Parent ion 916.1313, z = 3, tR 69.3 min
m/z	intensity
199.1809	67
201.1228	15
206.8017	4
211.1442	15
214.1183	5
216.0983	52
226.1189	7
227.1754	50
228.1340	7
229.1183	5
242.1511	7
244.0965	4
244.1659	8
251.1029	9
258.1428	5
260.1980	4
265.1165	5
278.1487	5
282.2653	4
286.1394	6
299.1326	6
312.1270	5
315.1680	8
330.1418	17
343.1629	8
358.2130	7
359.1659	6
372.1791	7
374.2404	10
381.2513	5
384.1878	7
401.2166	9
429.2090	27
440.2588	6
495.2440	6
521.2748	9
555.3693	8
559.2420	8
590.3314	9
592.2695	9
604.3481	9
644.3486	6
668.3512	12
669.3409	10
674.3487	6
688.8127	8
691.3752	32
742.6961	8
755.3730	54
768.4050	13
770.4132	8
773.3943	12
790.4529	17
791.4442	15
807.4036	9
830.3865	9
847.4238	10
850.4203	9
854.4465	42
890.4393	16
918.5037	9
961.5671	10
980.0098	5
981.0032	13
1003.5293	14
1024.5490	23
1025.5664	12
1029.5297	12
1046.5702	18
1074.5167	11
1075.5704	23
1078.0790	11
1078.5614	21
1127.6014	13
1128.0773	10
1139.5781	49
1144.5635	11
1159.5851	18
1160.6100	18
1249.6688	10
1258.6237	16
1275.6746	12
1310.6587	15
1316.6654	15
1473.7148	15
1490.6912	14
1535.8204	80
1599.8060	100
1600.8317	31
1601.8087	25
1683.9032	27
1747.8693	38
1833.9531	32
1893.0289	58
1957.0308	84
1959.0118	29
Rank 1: NTNVYPTPIFPTSAHENM[Oxidation]LTTLLR 90%
Modifications: oxidation on M18; Formula: C122H192N32O38S; Calculated monoisotopic mass: 2745.3796 Da; Error: -2.7 ppm; Bond coverage: 8 of 23; Protein's organism: Candida albicans; Precursor neutral mass: 2745.372 Da
Assigned peaks: y14 at 1599.8060, y17 at 1957.0308, y14-CH4SO at 1535.8204, y17-CH4SO at 1893.0289, b2 at 216.0983, b4 at 429.2090, y20²⁺ at 1159.5851, b3 at 330.1418, y23²⁺ at 1316.6654, y20-CH4SO²⁺ at 1127.6014, y18²⁺ at 1029.5297, y19²⁺ at 1078.0790, b5 at 592.2695, internal TNV at 315.1680, internal PIF at 358.2130, internal PTS at 286.1394, b3-H2O at 312.1270

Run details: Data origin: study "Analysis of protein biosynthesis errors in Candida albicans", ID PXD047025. The sample was prepared from Candida albicans. The study develops mass spectrometry and bioinformatics pipelines to detect low-level amino acid misincorporation across the Candida albicans proteome. It compares a wild-type strain with an engineered strain that misincorporates leucine at high levels at CUG codons. Each lysate was split into 8 gel fractions, and the fractions were reinjected using exclusion lists. Sample conditions: strain: T0; genotype: wild type; material: cells; medium: YPD; time: exponential phase (OD 1.0-1.5). Protease for the digest: trypsin. Tandem mass spectra were obtained on Q Exactive.